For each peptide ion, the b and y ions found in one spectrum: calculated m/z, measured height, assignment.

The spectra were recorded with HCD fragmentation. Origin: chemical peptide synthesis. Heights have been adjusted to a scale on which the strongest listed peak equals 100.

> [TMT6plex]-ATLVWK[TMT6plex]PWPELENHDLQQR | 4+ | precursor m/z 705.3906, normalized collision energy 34
175.119 9 y(1)
301.207 3 b(1)
303.178 2 y(2)
398.707 12 y(6)^2
402.255 6 b(2)
431.236 2 y(3)
455.728 10 y(7)^2
515.339 11 b(3)
544.320 24 y(4)
576.791 6 y(9)^2
579.376 100 b(6)^2
614.407 14 b(4)
659.347 23 y(5)
689.839 12 y(11)^2
720.738 3 b(14)^3
720.942 36 b(8)^2
759.081 4 b(15)^3
796.406 11 y(6)
833.990 28 b(10)^2
890.532 8 b(11)^2
910.449 9 y(7)
955.053 19 b(12)^2
1012.074 14 b(13)^2
1039.492 10 y(8)
1152.576 4 y(9)
1157.745 3 b(6)
1378.671 8 y(11)

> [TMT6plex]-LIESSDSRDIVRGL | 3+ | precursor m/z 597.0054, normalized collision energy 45
132.102 16 y(1)
189.123 11 y(2)
343.254 100 b(1)
345.224 18 y(3)
414.756 3 y(7)^2
444.293 40 y(4)
456.338 56 b(2)
458.272 77 y(8)^2
515.786 1 y(9)^2
557.377 51 y(5)
559.306 24 b(8)^2
585.381 41 b(3)
602.818 5 y(11)^2
616.820 31 b(9)^2
667.339 5 y(12)^2
672.404 46 y(6)
722.896 1 b(11)^2
723.881 3 y(13)^2
759.445 5 b(5)
874.472 20 b(6)
961.504 2 b(7)

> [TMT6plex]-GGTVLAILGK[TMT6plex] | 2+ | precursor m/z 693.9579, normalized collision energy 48
287.192 16 b(1)
344.213 21 b(2)
376.276 22 y(1)
433.297 47 y(2)
445.261 94 b(3)
544.329 100 b(4)
546.381 34 y(3)
657.413 92 b(5)
659.465 12 y(4)
728.450 77 b(6)
730.502 12 y(5)
841.534 14 b(7)
843.586 6 y(6)
942.655 1 y(7)
954.619 2 b(8)

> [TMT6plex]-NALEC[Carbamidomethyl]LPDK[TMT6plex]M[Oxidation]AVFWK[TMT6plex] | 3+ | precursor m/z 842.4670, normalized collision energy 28
344.213 17 b(1)
376.276 25 y(1)
415.250 21 b(2)
528.334 21 b(3)
562.355 20 y(2)
657.377 21 b(4)
692.415 100 y(7)^2
709.423 31 y(3)
750.418 18 b(9)^2
798.455 45 y(9)^2
808.492 14 y(4)
817.408 15 b(5)
823.936 14 b(10)^2
854.997 6 y(10)^2
859.455 15 b(11)^2
879.529 9 y(5)
908.989 22 b(12)^2
930.492 19 b(6)
935.012 8 y(11)^2
982.523 8 b(13)^2
999.533 6 y(12)^2
1026.564 4 y(6)
1056.075 5 y(13)^2
1075.563 6 b(14)^2
1091.594 4 y(14)^2
1142.571 23 b(8)

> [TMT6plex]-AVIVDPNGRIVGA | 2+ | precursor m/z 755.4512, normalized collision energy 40
301.207 39 b(1)
400.276 38 b(2)
513.360 26 b(3)
572.352 3 y(6)
576.340 3 b(9)^2
612.428 11 b(4)
686.394 1 y(7)
727.455 45 b(5)
783.447 100 y(8)
898.474 2 y(9)
997.543 2 y(10)
1110.627 3 y(11)
1209.695 2 y(12)

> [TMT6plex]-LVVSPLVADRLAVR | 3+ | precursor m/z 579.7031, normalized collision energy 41
175.119 100 y(1)
274.187 5 y(2)
307.708 84 y(5)^2
343.254 44 b(1)
345.224 10 y(3)
365.222 3 y(6)^2
400.741 3 y(7)^2
442.323 48 b(2)
450.275 4 y(8)^2
458.309 19 y(4)
541.391 36 b(3)
555.343 17 y(10)^2
598.859 12 y(11)^2
614.410 12 y(5)
628.423 57 b(4)
640.400 7 b(10)^2
648.393 12 y(12)^2
696.942 3 b(11)^2
697.928 19 y(13)^2
725.476 1 b(5)
732.461 10 b(12)^2
781.995 7 b(13)^2
800.474 2 y(7)
838.560 14 b(6)
937.628 2 b(7)
1109.679 3 y(10)
1123.692 2 b(9)
1196.711 1 y(11)
1279.794 1 b(10)

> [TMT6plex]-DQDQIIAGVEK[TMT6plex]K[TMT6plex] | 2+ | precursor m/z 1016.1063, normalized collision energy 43
345.197 46 b(1)
376.276 18 y(1)
473.256 15 b(2)
588.283 100 b(3)
716.341 59 b(4)
733.534 8 y(2)
829.425 18 b(5)
862.576 6 y(3)
942.509 7 b(6)
961.645 1 y(4)
1013.547 3 b(7)
1018.666 4 y(5)
1070.568 3 b(8)
1089.703 5 y(6)
1202.787 2 y(7)